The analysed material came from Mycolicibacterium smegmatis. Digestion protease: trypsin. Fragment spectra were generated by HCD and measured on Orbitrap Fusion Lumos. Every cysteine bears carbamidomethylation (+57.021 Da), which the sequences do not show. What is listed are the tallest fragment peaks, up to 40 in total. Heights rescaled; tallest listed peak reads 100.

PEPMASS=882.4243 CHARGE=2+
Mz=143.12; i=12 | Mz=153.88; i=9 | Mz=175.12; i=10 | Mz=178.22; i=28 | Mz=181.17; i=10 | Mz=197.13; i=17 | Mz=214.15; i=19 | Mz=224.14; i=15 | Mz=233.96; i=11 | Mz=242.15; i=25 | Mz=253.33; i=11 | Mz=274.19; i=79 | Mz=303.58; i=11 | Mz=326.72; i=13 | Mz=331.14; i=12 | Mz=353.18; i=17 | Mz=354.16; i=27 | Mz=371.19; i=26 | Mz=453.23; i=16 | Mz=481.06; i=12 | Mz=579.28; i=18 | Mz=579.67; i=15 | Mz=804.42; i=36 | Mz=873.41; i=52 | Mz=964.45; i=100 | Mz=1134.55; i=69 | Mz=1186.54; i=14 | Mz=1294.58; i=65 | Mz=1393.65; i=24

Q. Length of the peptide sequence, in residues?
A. It contains 16 residues.

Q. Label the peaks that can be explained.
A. 175.12 = y1 | 274.19 = y2 | 804.42 = y8 | 964.45 = y9 | 1134.55 = y11 | 1294.58 = y12 | 1393.65 = y13 | 242.15 = b2 | 371.19 = b3 | 224.14 = b2-H2O | 353.18 = b3-H2O | 354.16 = b3-NH3 | 453.23 = b4-NH3 | 214.15 = a2 | 873.41 = p-H2O^2

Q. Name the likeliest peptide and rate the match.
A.
1. QLEVCGICGTTVGDVR | confident

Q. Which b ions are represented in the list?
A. b2 and b3.

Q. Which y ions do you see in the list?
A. y1, y2, y8, y9, y11, y12 and y13.

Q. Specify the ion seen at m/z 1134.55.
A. m/z 1134.55 = y11; the last 11 residues (GICGTTVGDVR), charge 1+.